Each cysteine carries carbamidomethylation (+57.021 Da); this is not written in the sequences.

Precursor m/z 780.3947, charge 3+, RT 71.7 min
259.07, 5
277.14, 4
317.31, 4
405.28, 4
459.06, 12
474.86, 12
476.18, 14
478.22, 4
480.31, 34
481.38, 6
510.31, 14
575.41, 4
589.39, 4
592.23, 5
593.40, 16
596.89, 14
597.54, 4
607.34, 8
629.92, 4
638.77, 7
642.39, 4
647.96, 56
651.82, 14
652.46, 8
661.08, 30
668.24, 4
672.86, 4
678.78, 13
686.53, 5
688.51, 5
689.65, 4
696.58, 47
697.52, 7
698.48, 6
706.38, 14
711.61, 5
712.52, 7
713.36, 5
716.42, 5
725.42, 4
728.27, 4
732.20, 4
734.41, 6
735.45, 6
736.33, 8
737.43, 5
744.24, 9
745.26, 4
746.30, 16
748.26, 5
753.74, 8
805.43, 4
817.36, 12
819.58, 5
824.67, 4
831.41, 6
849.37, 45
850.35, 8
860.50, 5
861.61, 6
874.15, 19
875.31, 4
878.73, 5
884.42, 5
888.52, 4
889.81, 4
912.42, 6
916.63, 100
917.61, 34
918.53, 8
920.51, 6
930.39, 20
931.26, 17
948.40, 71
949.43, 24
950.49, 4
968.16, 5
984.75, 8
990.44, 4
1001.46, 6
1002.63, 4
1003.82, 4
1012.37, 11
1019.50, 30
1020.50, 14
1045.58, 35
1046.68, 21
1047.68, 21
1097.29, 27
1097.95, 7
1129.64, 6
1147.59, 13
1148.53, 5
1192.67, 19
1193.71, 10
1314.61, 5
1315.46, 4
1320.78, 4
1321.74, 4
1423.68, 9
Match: CM[Oxidation]GLEELVAQM[Oxidation]EPLLIYAVK, confident
Mods: oxidation on M2 and oxidation on M11
Theoretical neutral mass: 2338.1623 Da
Explained intensity: 72%
Backbone bonds with an ion: 15 of 19
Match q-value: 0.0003
Protein: Uncharacterized protein (TCDM_06825, V5BFQ6)
Protein positions: 414-433
Observed mass: 2338.162 Da
Explained peaks: y3 317.31, y4 480.31, y5 593.40, y6 706.38, y7 819.58, y8 916.63, y8(2+) 459.06, y9 1045.58, y10 1192.67, y10(2+) 596.89, y11 1320.78, y11(2+) 661.08, y12(2+) 696.58, y13(2+) 746.30, b4 478.22, b5 607.34, b6 736.33, b7 849.37, b8 948.40, b8(2+) 474.86, b9 1019.50, b9(2+) 510.31, b10 1147.59, b11(2+) 647.96, b12 1423.68, b12(2+) 712.52, b14(2+) 817.36, b15(2+) 874.15, b17(2+) 1012.37, b19(2+) 1097.29, y5-H2O 575.41, y6-H2O 688.51, b7-H2O 831.41, b9-H2O 1001.46, b8-H2O or b16(2+) 930.39, y4 13C 481.38, b7 13C 850.35, y8 13C 917.61, b8 13C 949.43, b9-H2O 13C 1002.63, b9 13C 1020.50, y9 13C 1046.68, b10 13C 1148.53, y10 13C 1193.71, y11 13C 1321.74

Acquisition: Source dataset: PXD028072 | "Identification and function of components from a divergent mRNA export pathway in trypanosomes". The sample was sourced from Trypanosoma cruzi Dm28c. Proteolysis: trypsin. Data acquired on LTQ Orbitrap XL ETD. Fragment m/z values are accurate only to about 0.5.